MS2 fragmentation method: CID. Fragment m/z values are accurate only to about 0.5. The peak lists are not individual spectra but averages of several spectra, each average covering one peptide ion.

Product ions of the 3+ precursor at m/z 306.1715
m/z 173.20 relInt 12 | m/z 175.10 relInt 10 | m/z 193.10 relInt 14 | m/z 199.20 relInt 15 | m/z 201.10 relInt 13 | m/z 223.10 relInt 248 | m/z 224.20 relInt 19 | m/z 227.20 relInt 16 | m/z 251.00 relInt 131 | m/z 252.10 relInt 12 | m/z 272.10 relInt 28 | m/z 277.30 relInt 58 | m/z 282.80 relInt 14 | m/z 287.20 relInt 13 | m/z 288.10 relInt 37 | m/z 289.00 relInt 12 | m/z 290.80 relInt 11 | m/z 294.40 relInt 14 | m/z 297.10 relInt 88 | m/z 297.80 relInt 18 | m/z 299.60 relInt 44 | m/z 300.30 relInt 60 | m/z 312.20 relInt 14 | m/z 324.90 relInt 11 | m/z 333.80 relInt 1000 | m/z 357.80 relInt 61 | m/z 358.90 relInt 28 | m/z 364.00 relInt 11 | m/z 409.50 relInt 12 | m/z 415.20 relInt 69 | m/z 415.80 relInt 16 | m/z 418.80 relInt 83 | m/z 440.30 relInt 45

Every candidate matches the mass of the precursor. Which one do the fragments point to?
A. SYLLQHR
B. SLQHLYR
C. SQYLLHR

A, i.e. SYLLQHR.

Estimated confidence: very strong
Fragment matches: y3 at 440.30 | y5(2+) at 333.80 | y6(2+) at 415.20 | b2 at 251.00 | a2 or y5(3+) at 223.10 | parent-H2O(3+) at 300.30